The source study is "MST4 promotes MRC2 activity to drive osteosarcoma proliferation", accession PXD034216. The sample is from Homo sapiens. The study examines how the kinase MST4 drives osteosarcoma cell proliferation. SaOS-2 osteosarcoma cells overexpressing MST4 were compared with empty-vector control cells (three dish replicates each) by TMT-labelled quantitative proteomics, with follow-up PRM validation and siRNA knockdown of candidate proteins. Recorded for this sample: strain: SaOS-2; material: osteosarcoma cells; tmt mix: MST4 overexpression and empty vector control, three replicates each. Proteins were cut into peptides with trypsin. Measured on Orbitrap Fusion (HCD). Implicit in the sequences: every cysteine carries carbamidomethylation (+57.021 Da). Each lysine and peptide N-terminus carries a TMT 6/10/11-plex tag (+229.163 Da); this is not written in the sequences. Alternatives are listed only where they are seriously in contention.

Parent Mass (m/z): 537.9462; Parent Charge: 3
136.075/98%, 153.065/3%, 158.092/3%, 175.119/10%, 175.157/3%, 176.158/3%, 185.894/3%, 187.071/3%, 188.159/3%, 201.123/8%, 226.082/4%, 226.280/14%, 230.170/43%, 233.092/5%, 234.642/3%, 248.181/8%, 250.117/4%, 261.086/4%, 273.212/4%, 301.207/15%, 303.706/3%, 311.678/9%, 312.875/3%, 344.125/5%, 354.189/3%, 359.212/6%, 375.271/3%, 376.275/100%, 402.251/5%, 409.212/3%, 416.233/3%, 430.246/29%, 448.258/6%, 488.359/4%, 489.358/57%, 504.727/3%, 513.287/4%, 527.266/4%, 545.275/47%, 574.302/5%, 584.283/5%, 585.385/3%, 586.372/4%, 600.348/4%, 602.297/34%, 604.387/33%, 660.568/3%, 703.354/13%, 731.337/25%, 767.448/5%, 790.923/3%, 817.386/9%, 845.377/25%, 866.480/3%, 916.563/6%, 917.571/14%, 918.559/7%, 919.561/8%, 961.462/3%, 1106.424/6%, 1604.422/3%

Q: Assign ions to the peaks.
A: y1 +K at 376.275; y2 +I at 489.358; y3 +D at 604.387; y4 +Y at 767.448; b1 +A at 301.207; b2 +E at 430.246; b3 +D at 545.275; b4 +G at 602.297; b5 +E at 731.337; b6 +N at 845.377; y3-18 at 586.372; b3-18 at 527.266; b4-18 at 584.283; a1 at 273.212; a2 at 402.251; a4 at 574.302; a6 at 817.386; GE internal at 187.071; immonium Y at 136.075; whole tag at 230.170

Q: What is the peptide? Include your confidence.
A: AEDGENYDIK (confident)